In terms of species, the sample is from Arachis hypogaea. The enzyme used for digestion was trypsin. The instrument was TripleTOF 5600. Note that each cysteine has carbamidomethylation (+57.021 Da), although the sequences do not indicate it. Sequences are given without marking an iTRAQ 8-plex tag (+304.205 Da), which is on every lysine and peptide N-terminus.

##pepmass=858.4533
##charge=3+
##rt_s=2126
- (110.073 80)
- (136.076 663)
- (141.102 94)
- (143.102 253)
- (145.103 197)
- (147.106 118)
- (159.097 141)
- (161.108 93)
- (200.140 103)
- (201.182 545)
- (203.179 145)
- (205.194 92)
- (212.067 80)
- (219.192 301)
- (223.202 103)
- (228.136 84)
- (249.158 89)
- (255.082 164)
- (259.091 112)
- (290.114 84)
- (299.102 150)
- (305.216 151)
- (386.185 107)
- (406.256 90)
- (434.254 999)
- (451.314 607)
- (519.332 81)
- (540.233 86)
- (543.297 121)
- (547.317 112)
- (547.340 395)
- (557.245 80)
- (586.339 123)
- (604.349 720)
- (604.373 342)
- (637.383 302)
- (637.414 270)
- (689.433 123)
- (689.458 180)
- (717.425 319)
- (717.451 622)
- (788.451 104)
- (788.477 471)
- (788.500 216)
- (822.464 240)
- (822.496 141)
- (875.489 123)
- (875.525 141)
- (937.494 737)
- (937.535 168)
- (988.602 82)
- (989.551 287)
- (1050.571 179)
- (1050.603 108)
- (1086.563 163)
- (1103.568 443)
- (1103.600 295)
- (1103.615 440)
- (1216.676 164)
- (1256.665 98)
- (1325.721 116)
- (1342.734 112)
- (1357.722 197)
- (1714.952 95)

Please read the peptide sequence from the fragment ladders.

Precursor m/z = 858.4533, charge = 3+, neutral mass = 2572.338 Da.

y series, C-terminal end first, starting from the mass of water plus a proton (19.018):
y1 451.314: +432.296 = K(+304.21)
y 822.464: +371.150 = an open gap
y 937.494: +115.030 = possibly D
Spacing between the final y ion and MH+: 1635.85 = an open gap

b ions, from the N-terminus, starting at a proton (1.007):
b1 434.254: +433.247 = E with the terminal +304.21
b2 547.340: +113.086 = L/I
b3 604.373: +57.033 = G
b4 717.451: +113.078 = L/I
b5 788.477: +71.026 = A
b6 875.525: +87.048 = S
b7 989.551: +114.026 = N
b8 1103.600: +114.049 = N
b9 1216.676: +113.076 = L/I

Between the cleavages of b 1216.676 and y 937.494, by the precursor mass: 420.18 = an open gap

Together the steps give ELGLASNNL<420.18><115.030><371.150>K, with each open stretch written as its mass. Leu and Ile weigh the same, so both are written L.

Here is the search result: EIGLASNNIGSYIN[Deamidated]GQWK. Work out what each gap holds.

Gap 420.18 -> GSYI (420.201)
Gap 115.030 -> N[Deamidated] (115.027)
Gap 371.150 -> GQW (371.159)
Peptide mass: 2572.375 Da (calculated).

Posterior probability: 0.99
Interpreted peaks:
mz,ion
136.076,imm. Y
406.256,a1
434.254,b1
451.314,y1
547.340,b2
586.339,b3-H2O
604.373,b3
717.451,b4
788.477,b5
822.464,y4
875.525,b6
937.494,y5
989.551,b7
1050.603,y6
1086.563,b8-NH3
1103.600,b8
1216.676,b9
1256.665,b10-NH3
1342.734,b11-H2O
1357.722,y9